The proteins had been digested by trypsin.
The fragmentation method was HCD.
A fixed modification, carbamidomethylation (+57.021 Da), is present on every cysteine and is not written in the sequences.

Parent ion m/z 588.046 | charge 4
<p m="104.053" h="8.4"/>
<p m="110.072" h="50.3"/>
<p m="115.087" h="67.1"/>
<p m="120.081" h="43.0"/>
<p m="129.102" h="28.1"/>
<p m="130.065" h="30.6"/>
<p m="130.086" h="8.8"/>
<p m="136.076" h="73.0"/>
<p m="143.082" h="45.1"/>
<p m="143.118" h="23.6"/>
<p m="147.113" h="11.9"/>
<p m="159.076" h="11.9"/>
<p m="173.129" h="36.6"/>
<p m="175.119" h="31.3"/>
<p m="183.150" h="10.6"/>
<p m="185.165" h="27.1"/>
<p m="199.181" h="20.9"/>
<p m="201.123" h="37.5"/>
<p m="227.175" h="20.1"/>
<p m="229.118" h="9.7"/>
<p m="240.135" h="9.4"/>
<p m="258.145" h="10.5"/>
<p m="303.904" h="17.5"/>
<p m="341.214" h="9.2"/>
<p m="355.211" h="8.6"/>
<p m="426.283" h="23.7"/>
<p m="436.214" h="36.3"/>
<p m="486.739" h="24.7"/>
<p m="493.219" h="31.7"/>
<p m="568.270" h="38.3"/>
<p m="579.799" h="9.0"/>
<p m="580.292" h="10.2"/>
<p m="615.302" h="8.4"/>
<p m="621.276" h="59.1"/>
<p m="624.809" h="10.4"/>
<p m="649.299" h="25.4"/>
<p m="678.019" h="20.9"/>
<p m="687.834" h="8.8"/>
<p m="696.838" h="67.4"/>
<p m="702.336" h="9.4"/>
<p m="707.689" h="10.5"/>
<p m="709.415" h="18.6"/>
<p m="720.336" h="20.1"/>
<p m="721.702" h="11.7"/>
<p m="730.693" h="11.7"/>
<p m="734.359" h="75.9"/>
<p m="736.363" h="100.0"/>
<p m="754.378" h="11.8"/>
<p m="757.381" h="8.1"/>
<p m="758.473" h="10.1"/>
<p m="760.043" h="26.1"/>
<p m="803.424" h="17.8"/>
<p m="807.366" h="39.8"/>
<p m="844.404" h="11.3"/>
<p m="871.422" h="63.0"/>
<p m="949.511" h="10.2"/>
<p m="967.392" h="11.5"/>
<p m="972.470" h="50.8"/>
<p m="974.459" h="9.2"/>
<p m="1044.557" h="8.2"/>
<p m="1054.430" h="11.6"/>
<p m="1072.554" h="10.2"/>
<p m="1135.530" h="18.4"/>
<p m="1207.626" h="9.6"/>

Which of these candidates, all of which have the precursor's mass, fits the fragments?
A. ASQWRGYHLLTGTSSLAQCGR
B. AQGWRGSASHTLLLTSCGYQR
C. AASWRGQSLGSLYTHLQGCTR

C, AASWRGQSLGSLYTHLQGCTR.

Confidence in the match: almost certain, 99%
Assignments: y1 +R at 175.119, y4 +GCT at 493.219, y5 +Q at 621.276, y6 +L at 734.359, y7 +H at 871.422, y7^2 at 436.214, y8 +T at 972.470, y8^2 at 486.739, y9 +Y at 1135.530, y9^2 at 568.270, y10^2 +L at 624.809, y12^2 +GS at 696.838, y19^3 at 736.363, y20^3 +A at 760.043, b2 +AA at 143.082, b7 at 757.381, b8 +S at 844.404, y12-H2O^2 at 687.834, a2 at 115.087, int(AS) at 159.076, int(SL-CO) at 173.129, int(SL) at 201.123, int(SLG-H2O) at 240.135, int(SLG) at 258.145, immonium H at 110.072, immonium Y at 136.076